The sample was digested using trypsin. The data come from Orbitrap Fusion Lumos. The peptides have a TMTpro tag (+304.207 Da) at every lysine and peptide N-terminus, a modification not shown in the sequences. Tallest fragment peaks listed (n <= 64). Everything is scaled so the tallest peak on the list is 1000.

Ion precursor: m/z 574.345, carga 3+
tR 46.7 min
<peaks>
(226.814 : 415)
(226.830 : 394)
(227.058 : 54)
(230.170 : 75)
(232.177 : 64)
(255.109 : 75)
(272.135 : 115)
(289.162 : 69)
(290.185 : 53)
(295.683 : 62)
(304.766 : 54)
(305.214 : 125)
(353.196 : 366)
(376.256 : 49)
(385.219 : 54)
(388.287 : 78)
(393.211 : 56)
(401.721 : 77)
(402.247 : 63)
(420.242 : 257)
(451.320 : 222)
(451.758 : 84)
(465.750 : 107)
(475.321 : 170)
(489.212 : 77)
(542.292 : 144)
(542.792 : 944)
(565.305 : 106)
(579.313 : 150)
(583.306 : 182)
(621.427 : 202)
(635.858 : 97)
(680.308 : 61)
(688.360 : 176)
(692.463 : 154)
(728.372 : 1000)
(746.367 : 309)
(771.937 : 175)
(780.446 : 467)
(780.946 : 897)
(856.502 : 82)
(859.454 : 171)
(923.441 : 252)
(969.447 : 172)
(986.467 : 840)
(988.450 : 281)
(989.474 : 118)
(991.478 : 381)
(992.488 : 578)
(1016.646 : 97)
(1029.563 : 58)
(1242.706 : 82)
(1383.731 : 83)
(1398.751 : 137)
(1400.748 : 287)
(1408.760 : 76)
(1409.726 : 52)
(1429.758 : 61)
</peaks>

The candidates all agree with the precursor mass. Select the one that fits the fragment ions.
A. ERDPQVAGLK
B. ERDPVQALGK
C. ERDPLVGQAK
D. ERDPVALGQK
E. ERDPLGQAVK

(A)

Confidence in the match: secure
Fragment annotation: 295.683 (b2^2+), 305.214 (intact tag), 353.196 (b3^2+), 393.211 (b4-NH3^2+), 401.721 (b4^2+), 451.320 (y1), 465.750 (b5^2+), 542.292 (b7-NH3^2+), 579.313 (b8^2+), 621.427 (y3), 635.858 (b9^2+), 688.360 (b3-NH3), 692.463 (y4), 1016.646 (y7), 1029.563 (b6)